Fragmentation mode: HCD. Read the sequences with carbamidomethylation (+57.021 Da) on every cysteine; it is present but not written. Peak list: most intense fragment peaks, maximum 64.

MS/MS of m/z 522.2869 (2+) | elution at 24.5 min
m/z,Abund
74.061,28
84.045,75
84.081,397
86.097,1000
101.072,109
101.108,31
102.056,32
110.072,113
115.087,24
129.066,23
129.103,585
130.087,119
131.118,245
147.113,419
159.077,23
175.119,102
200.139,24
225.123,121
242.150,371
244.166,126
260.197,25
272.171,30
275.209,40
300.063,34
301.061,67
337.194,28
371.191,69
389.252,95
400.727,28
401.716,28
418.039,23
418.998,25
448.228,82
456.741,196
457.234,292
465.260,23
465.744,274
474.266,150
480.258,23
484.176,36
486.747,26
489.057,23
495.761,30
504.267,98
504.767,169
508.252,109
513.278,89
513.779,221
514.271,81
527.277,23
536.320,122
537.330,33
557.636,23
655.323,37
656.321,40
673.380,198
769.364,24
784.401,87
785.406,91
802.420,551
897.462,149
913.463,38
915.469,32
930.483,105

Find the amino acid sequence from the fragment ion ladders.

The neutral mass is 1042.559 Da for the 2+ precursor at m/z 522.2869.

y ladder as read from the C-terminus, with water plus a proton (19.018) as the base:
y1 147.113: +128.095 = K
y2 275.209: +128.096 = K
y3 389.252: +114.043 = N
y4 536.320: +147.068 = F
y5 673.380: +137.060 = H
y6 802.420: +129.040 = E
y7 930.483: +128.063 = Q
Last y ion to whole peptide (MH+): 113.08 = L/I

b ladder as read from the N-terminus, with a proton (1.007) as the base:
b2 242.150: +241.143 = possibly L/I + Q
b3 371.191: +129.041 = E
b4 508.252: +137.061 = H
b5 655.323: +147.071 = F
b6 769.364: +114.041 = N
b7 897.462: +128.098 = K
MH+ - H2O - last b ion: 128.09 = K

The sequence assigned to this spectrum is IQEHFNKK, and its computed mass is 1042.556 Da. Telling L from I takes more than these masses.

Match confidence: very high
What each peak is: 84.045 = imm. E-H2O | 84.081 = imm. K-NH3 | 86.097 = imm. L/I | 101.072 = imm. Q | 101.108 = imm. K | 102.056 = imm. E | 110.072 = imm. H | 129.103 = y1-H2O | 130.087 = y1-NH3 | 147.113 = y1 | 225.123 = b2-NH3 | 242.150 = b2 | 275.209 = y2 | 337.194 = y5^2 | 371.191 = b3 | 389.252 = y3 | 401.716 = y6^2 | 456.741 = y7-H2O^2 | 457.234 = y7-NH3^2 | 465.744 = y7^2 | 480.258 = a4 | 508.252 = b4 | 513.278 = precursor-H2O^2 | 513.779 = precursor-NH3^2 | 527.277 = internal HFNK | 536.320 = y4 | 655.323 = b5 | 673.380 = y5 | 769.364 = b6 | 802.420 = y6 | 897.462 = b7 | 913.463 = y7-NH3 | 930.483 = y7